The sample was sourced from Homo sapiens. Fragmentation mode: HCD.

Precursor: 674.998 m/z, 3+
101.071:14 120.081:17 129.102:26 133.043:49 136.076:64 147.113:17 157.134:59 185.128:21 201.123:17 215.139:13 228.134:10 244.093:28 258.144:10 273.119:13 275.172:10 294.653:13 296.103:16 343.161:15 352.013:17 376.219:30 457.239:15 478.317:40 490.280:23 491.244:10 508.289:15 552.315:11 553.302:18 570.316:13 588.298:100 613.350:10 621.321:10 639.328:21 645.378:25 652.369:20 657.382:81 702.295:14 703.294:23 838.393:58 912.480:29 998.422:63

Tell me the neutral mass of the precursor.
2021.972 Da; that is (m/z − 1.00728) times 3.

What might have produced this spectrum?
AIGNTLVQDIC(cam)YSPDTQK
Conf.: high

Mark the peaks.
y1+ = 147.113, y2+ = 275.172, y3+ = 376.219, y4+ = 491.244, y5+ = 588.298, y5++ = 294.653, y7+ = 838.393, y8+ = 998.422, b2+ = 185.128, b5+ = 457.239, b6+ = 570.316, b9+ = 912.480, y1-H2O+ = 129.102, y2-NH3+ = 258.144, b6-H2O+ = 552.315, b6-NH3+ = 553.302, b7-NH3+ = 652.369, a2+ = 157.134, int. TL = 215.139, int. VQ = 228.134, int. QD = 244.093, int. GNT = 273.119, int. VQD = 343.161, Q immonium = 101.071, C(cam) immonium = 133.043, Y immonium = 136.076

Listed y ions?
y1, y2, y3, y4, y5, y7 and y8.

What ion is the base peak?
Peak at m/z 588.298, assigned y5+: the last 5 residues (PDTQK), charge 1+.